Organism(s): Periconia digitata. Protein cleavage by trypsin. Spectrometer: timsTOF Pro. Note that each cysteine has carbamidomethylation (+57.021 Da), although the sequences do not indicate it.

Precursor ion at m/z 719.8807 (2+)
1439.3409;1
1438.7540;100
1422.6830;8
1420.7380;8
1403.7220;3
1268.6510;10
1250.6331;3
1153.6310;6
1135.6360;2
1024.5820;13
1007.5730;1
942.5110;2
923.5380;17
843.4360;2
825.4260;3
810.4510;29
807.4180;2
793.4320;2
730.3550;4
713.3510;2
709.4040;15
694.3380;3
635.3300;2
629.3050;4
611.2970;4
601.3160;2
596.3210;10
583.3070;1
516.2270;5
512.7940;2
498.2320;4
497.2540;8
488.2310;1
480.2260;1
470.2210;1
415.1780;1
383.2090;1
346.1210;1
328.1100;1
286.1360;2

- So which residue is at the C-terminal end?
  Arginine, symbol R.

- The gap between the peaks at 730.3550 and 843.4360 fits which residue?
  The gap equals 113.0810 and corresponds to leucine or isoleucine (L/I), which has a residue mass of 113.0841.

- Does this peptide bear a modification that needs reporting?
  None to report.

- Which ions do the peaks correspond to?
  y3+ +HAR 383.2090, y4+ +N 497.2540, y5+ +V 596.3210, y6+ +L 709.4040, y7+ +T 810.4510, y8+ +L 923.5380, y9+ +T 1024.5820, y9++ 512.7940, y10+ +E 1153.6310, y11+ +D 1268.6510, b3+ +GLD 286.1360, b4+ +E 415.1780, b5+ +T 516.2270, b6+ +L 629.3050, b7+ +T 730.3550, b8+ +L 843.4360, b9+ +V 942.5110, y4-NH3+ 480.2260, y7-NH3+ 793.4320, y11-H2O+ 1250.6331, b6-H2O+ 611.2970, b8-H2O+ 825.4260, a5+ 488.2310, a6+ 601.3160, parent+ 1438.7540, int(DET-H2O) 328.1100, int(DET) 346.1210

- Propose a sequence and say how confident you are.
    GLDETLTLVNHAR (99%)